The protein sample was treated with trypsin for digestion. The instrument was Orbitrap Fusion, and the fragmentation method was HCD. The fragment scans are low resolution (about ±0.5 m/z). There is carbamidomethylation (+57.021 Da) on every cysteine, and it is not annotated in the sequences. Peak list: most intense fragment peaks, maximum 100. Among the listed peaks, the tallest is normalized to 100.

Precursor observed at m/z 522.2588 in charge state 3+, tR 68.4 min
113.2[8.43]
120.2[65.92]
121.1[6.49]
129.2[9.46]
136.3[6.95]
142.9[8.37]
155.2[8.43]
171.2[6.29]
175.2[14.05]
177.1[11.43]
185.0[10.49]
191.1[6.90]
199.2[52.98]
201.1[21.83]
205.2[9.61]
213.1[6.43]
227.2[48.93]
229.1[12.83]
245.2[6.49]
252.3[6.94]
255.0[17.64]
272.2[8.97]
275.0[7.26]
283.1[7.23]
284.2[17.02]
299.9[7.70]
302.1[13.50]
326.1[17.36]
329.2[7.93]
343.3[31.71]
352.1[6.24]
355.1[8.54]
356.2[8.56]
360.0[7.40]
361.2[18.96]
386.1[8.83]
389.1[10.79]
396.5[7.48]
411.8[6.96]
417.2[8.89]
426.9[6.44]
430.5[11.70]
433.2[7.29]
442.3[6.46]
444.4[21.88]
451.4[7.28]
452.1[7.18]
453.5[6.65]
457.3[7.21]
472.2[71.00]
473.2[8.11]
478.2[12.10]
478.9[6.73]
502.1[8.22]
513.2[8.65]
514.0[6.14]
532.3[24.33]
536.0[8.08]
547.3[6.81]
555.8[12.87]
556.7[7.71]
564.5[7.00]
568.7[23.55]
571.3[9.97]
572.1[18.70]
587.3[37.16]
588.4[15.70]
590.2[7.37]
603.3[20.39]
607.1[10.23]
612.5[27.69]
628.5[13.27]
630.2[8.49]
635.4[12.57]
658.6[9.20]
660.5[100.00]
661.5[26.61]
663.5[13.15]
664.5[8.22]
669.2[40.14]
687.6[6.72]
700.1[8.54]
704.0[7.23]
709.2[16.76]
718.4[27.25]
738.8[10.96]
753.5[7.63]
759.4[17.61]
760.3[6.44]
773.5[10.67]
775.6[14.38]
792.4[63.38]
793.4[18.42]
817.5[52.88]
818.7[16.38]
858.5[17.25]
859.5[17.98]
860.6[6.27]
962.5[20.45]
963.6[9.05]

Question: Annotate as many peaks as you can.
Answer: F immonium = 120.2 | y1 = 175.2 | y2 or b2 = 272.2 | y3 = 343.3 | b7-H2O(2+) = 444.4 | b7(2+) = 453.5 | y4 = 472.2 | y4 iso1 = 473.2 | b4 = 532.3 | b9(2+) = 547.3 | y5 = 603.3 | y6 = 660.5 | y6 iso1 = 661.5 | y7 = 773.5 | b6 = 792.4 | b6 iso1 = 793.4 | b8 = 962.5 | b8 iso1 = 963.6

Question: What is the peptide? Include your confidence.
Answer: DRFLMEIGMEAPR
Posterior probability: 0.99
Runners-up: none close